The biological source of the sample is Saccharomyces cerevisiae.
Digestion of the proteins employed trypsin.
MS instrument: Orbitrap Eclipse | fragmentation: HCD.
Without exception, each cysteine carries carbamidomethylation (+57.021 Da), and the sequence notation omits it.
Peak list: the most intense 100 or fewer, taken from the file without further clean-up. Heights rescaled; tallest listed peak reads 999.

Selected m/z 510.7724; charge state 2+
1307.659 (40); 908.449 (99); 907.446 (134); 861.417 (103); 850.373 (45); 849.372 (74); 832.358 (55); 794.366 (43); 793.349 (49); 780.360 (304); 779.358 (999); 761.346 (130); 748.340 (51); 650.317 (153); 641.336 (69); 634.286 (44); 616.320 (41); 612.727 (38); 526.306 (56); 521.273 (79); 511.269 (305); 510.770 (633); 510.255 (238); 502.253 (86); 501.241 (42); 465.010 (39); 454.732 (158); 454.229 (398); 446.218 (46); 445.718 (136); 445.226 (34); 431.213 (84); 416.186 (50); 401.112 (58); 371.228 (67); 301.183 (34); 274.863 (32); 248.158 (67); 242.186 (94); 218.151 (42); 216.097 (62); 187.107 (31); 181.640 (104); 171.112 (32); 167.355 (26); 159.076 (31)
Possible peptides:
  LKEECLTK (very high, 99%)
Modifications: only the fixed ones | Formula: C43H77N11O15S | Theoretical neutral mass: 1019.5321 Da | Precursor error: -1.8 ppm | Explained intensity: 71% | Bonds covered: 5 of 7 | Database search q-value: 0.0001 | Protein's organism: Saccharomyces cerevisiae | Order not fixed by the main ion series: C5-L6, T7-K8
Peak annotations:
242.186  b2
248.158  y2
371.228  b3
445.226  y7-H2O(2+)
445.718  y7-NH3(2+)
446.218  y7-NH3(2+) M+1
454.229  y7(2+)
454.732  y7(2+) M+1
502.253  precursor-NH3(2+)
510.770  precursor(2+)
511.269  precursor(2+) M+1
521.273  y4
650.317  y5
761.346  y6-H2O
779.358  y6
780.360  y6 M+1
907.446  y7
908.449  y7 M+1